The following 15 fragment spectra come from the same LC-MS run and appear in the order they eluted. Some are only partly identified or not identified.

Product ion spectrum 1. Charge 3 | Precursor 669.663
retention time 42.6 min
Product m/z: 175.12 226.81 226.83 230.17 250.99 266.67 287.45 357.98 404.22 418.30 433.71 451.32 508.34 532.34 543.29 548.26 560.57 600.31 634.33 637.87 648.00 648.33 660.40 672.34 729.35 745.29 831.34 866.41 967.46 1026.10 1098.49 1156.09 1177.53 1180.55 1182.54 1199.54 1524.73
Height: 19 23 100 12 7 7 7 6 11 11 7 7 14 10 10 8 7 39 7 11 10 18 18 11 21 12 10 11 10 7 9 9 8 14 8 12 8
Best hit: (+304.21)-INQM(+15.99)TMTHEGPVGDR picked at isotope +1, probability 0.98
Molecular formula: C76[13C]7H137N23[15N]2O28S2; Calculated mass: 2004.9682 Da
Ion assignments: y1 = 175.12, b1 = 418.30, y8^2 = 433.71, b2 = 532.34, y5 = 543.29, y6 = 600.31, precursor-CH4SO^3 = 648.00, precursor-CH4SO^3 iso1 = 648.33, b3 = 660.40, y7 = 729.35, y8 = 866.41, y9 = 967.46, y10 = 1098.49, y11 = 1199.54

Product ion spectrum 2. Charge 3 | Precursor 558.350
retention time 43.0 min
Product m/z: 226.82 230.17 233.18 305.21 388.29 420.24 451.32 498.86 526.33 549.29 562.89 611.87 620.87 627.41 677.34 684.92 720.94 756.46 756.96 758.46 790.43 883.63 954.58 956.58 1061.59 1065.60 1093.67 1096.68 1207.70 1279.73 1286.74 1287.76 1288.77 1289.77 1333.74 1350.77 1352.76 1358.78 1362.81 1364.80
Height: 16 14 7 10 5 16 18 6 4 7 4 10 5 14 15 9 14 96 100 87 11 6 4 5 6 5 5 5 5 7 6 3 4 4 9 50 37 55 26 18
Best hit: (+304.21)-N(+0.98)EAGLK(+304.21)K(+304.21), probability 0.75
Ion assignments: whole tag = 305.21, b1 = 420.24, y1 = 451.32, y3^2 = 498.86, b2 = 549.29, y5^2 = 562.89, b6^2 = 611.87, y6^2 = 627.41, b4 = 677.34, b5 = 790.43, y2 = 883.63

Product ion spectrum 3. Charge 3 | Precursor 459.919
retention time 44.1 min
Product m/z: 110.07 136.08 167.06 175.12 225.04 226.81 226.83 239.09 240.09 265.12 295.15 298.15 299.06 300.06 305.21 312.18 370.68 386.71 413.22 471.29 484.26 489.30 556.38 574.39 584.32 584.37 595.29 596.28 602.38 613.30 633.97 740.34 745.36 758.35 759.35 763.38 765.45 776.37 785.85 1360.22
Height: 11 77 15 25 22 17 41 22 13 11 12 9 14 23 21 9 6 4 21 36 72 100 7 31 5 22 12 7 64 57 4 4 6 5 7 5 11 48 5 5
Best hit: (+304.21)-PSLYEATHR, probability 0.99
Molecular formula: C55[13C]7H97N15[15N]2O18; Calculated mass: 1376.7373 Da
Ion assignments: H immonium = 110.07, Y immonium = 136.08, y1 = 175.12, y2-NH3 = 295.15, y5-H2O^2 = 298.15, whole tag = 305.21, y2 = 312.18, y3 = 413.22, b2-H2O = 471.29, y4 = 484.26, b2 = 489.30, a3 = 574.39, b3-H2O = 584.37, y5-H2O = 595.29, y5-NH3 = 596.28, b3 = 602.38, y5 = 613.30, y6-H2O = 758.35, b4 = 765.45, y6 = 776.37

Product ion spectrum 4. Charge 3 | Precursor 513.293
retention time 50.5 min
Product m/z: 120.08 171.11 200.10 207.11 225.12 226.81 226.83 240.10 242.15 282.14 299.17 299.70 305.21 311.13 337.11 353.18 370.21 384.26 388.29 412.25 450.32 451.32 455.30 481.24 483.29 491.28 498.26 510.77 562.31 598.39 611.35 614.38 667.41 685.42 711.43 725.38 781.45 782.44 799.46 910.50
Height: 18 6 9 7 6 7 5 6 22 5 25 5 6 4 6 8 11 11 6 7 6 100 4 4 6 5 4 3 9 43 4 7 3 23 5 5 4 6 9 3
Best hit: LQGIAQQNSFK(+304.21), probability 0.99
Molecular formula: C62[13C]7H113N17[15N]2O20; Calculated mass: 1536.8585 Da
Ion assignments: F immonium = 120.08, internal-GI = 171.11, internal-AQ = 200.10, b2-NH3 = 225.12, b2 = 242.15, b3-NH3 = 282.14, b3 = 299.17, y2^2 = 299.70, whole tag = 305.21, internal-QGIA = 370.21, a4 = 384.26, b4 = 412.25, y1 = 451.32, a5 = 455.30, b5 = 483.29, y2 = 598.39, b6 = 611.35, y3-H2O = 667.41, y3 = 685.42, y4-H2O = 781.45, y4-NH3 = 782.44, y4 = 799.46, y5-NH3 = 910.50

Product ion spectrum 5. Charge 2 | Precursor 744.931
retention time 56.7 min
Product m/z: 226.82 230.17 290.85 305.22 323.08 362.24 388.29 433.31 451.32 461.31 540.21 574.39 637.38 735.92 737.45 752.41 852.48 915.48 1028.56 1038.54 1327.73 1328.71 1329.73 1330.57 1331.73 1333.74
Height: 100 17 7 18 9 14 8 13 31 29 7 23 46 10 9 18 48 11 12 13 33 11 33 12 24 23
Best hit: (+304.21)-GVLYN(+0.98)GEK(+304.21), probability 0.99
Molecular formula: C55[13C]14H111N11[15N]4O20; Calculated mass: 1487.8481 Da
Ion assignments: whole tag = 305.22, b1 = 362.24, a2 = 433.31, y1 = 451.32, b2 = 461.31, b3 = 574.39, y3 = 637.38, precursor-H2O^2 = 735.92, b4 = 737.45, y4 = 752.41, b5 = 852.48, y5 = 915.48, y6 = 1028.56, b7 = 1038.54

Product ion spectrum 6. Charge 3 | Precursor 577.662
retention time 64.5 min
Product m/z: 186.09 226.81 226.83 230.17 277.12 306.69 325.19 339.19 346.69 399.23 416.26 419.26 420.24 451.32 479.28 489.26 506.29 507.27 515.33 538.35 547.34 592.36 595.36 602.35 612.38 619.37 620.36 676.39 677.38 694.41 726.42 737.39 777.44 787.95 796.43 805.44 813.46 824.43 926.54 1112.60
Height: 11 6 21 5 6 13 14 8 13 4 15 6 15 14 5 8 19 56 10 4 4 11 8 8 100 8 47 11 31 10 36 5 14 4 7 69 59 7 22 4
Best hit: (+304.21)-N(+0.98)SIGQLSNPVQIR, probability 0.98
Molecular formula: C68[13C]7H128N20[15N]2O24; Calculated mass: 1729.9647 Da
Ion assignments: internal-GQ = 186.09, y5^2 = 306.69, internal-PVQ = 325.19, y3-NH3 = 399.23, y3 = 416.26, b1 = 420.24, a2 = 479.28, b2-H2O = 489.26, b2 = 507.27, y4 = 515.33, a3 = 592.36, y5-NH3 = 595.36, b3-H2O = 602.35, y5 = 612.38, b3 = 620.36, b4 = 677.38, y6 = 726.42, a5 = 777.44, y7-NH3 = 796.43, b5 = 805.44, y7 = 813.46, y8 = 926.54

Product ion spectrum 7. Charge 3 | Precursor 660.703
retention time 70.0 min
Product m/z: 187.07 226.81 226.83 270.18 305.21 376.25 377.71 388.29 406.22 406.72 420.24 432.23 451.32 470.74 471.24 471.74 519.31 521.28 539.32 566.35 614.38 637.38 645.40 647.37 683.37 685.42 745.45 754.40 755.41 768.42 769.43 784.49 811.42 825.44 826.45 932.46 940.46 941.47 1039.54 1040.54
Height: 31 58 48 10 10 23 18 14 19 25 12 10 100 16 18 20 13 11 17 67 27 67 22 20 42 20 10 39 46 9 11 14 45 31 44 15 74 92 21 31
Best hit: (+304.21)-DVQN(+0.98)TSFVVAYK(+304.21), probability 0.95
Molecular formula: C78[13C]14H144N16[15N]4O27; Calculated mass: 1979.0861 Da
Ion assignments: whole tag = 305.21, b1 = 420.24, y1 = 451.32, b2 = 519.31, y2 = 614.38, b3 = 647.37, y3 = 685.42, y4 = 784.49, b6-H2O = 932.46

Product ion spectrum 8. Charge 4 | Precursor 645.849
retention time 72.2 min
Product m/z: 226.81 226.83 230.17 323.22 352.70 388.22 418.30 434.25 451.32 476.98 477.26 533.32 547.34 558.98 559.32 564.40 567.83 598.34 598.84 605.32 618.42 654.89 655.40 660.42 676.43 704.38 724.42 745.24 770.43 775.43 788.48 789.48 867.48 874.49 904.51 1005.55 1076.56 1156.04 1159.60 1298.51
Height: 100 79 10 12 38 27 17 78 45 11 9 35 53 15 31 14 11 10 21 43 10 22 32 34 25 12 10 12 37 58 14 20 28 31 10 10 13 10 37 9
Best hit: (+304.21)-GDQVAVMANGQAPGLPN(+0.98)GFK(+304.21), probability 0.95
Molecular formula: C101[13C]14H184N26[15N]4O34S; Calculated mass: 2579.3663 Da
Ion assignments: y5^2 = 434.25, y1 = 451.32, b2 = 477.26, y8-NH3^2 = 559.32, y8^2 = 567.83, b3 = 605.32, b4 = 704.38, y4 = 770.43, b5 = 775.43, y5 = 867.48, b6 = 874.49, b7 = 1005.55, b8 = 1076.56

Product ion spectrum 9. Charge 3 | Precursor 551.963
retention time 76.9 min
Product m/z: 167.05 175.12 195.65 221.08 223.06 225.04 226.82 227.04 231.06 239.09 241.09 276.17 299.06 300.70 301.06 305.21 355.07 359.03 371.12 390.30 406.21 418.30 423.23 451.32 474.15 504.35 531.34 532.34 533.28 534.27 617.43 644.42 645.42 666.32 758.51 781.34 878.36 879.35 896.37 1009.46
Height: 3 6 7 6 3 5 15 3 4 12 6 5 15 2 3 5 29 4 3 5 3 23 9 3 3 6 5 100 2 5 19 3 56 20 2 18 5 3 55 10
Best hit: (+304.21)-INLLDDN(+0.98)QFTR, probability 0.95
Molecular formula: C66[13C]7H117N17[15N]2O24; Calculated mass: 1652.8694 Da
Ion assignments: y1 = 175.12, internal-DD = 231.06, y2 = 276.17, whole tag = 305.21, a1 = 390.30, y3-NH3 = 406.21, b1 = 418.30, y3 = 423.23, internal-DDN(+0.98)Q = 474.15, a2 = 504.35, b2 = 532.34, y4-H2O = 533.28, y4-NH3 = 534.27, a3 = 617.43, b3 = 645.42, y5 = 666.32, b4 = 758.51, y6 = 781.34, y7-H2O = 878.36, y7-NH3 = 879.35, y7 = 896.37, y8 = 1009.46

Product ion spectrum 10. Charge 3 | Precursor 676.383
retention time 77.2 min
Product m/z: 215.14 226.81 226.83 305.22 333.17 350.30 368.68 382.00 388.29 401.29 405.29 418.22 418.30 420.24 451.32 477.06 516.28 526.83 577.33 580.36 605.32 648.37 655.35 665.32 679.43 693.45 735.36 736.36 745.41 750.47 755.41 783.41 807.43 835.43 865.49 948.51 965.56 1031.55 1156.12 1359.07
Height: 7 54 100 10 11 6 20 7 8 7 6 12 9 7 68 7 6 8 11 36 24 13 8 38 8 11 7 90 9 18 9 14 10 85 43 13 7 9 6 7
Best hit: (+304.21)-MNDAVITLN(+0.98)GLEK(+304.21), probability 0.90
Molecular formula: C76[13C]14H153N17[15N]4O28S; Calculated mass: 2026.1266 Da
Ion assignments: internal-IT = 215.14, whole tag = 305.22, y1 = 451.32, y2 = 580.36, b3 = 665.32, y3 = 693.45, b4 = 736.36, y4 = 750.47, a5 = 807.43, b5 = 835.43, y5 = 865.49, b6 = 948.51, b7-H2O = 1031.55

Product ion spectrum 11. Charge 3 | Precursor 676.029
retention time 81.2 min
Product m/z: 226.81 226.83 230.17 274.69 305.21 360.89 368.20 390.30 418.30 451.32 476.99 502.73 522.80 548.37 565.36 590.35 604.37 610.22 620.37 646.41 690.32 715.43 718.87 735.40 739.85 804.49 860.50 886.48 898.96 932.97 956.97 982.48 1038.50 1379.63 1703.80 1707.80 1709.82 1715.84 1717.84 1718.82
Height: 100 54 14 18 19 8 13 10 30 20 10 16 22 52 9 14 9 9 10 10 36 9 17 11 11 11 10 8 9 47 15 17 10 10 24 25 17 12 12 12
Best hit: (+304.21)-LGDNYDVFEVPK(+304.21) and a sodium ion in place of a proton (+21.982 Da), position not fixed by the fragments, probability 0.90
Ion assignments: y2^2 = 274.69, whole tag = 305.21, a1 = 390.30, b1 = 418.30, y1 = 451.32, y6^2 = 522.80, y2 = 548.37, b3 = 590.35, y9^2 = 718.87, b6 = 982.48, b9 = 1379.63

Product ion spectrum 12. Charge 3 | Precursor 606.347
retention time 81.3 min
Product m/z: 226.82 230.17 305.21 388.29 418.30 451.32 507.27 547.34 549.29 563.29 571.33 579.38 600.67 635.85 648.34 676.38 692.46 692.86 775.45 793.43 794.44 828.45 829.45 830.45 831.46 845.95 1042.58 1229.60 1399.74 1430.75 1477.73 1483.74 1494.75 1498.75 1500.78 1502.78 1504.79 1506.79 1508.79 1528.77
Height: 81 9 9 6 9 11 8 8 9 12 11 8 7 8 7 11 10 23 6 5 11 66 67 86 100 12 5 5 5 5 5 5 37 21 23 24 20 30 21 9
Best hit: (+304.21)-LEEVAQELGAK(+304.21) with a sodium ion in place of a proton (+21.982 Da) (unlocalised), probability 0.40
Ion assignments: whole tag = 305.21, b1 = 418.30, y1 = 451.32, b2 = 547.34, y8^2 = 571.33, y3 = 579.38, precursor-NH3^3 = 600.67, y9^2 = 635.85, b3 = 676.38, y4 = 692.46, b4 = 775.45, y7 = 1042.58, y10 = 1399.74

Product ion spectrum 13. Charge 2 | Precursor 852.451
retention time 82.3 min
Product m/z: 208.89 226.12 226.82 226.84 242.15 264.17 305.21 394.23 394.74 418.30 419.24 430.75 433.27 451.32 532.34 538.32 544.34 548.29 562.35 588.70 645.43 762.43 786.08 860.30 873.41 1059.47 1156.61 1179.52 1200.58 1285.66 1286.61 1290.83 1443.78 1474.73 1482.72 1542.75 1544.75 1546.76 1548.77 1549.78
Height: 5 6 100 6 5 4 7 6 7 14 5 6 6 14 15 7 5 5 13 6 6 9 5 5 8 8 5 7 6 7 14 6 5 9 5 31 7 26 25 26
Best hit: (+304.21)-LNIGED(-18.01)VEEMLR, probability 0.55; alternatively (+304.21)-LNIGEDVE(-18.01)EMLR, probability 0.30
The site of the modification is ambiguous.
Ion assignments, assuming the first: whole tag = 305.21, b1 = 418.30, y3 = 419.24, b2 = 532.34, y4 = 548.29, b3 = 645.43, y7 = 873.41, y9 = 1059.47, b8 = 1156.61, b9 = 1285.66, y11 = 1286.61

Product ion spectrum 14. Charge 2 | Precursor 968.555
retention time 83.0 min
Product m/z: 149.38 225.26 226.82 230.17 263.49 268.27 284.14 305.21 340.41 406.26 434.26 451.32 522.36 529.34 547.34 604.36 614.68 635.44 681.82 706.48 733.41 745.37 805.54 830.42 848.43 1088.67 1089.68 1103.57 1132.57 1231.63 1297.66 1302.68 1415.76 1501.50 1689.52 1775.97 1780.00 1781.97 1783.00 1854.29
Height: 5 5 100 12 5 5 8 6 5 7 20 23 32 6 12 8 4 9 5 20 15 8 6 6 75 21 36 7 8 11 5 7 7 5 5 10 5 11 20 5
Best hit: (+304.21)-Q(+0.98)LGEDPWVAIAK(+304.21), probability 0.99
Molecular formula: C77[13C]14H144N16[15N]4O25; Calculated mass: 1935.0963 Da
Ion assignments: internal-PW = 284.14, whole tag = 305.21, a1 = 406.26, b1 = 434.26, y1 = 451.32, y2 = 522.36, b2-H2O = 529.34, b2 = 547.34, b3 = 604.36, y3 = 635.44, y4 = 706.48, b4 = 733.41, y5 = 805.54, b5-H2O = 830.42, b5 = 848.43, y7 = 1088.67

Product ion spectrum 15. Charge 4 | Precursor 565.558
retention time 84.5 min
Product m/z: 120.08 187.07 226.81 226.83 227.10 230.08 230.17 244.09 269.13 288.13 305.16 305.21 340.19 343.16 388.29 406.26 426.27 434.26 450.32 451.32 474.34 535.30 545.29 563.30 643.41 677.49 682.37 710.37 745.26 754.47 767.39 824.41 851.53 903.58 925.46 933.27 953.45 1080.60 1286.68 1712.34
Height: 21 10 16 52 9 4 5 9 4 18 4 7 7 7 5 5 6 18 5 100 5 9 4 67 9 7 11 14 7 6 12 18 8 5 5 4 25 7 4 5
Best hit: (+304.21)-EEFGGELIDGGPW(+3.99)LK(+304.21), probability 0.90
Molecular formula: C91[13C]14H161N19[15N]4O31; Calculated mass: 2258.2080 Da
Ion assignments: F immonium = 120.08, internal-GE = 187.07, internal-DGG = 230.08, internal-GGE = 244.09, internal-PW(+3.99) = 288.13, whole tag = 305.21, internal-IDGG = 343.16, a1 = 406.26, y4^2 = 426.27, b1 = 434.26, y1 = 451.32, a2 = 535.30, b2-H2O = 545.29, b2 = 563.30, a3 = 682.37, b3 = 710.37, y3 = 754.47, b4 = 767.39, b5 = 824.41, y4 = 851.53, a6 = 925.46, b6 = 953.45, y7 = 1080.60

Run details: The digesting enzyme was trypsin. What were the spectra measured on? Orbitrap Fusion Lumos.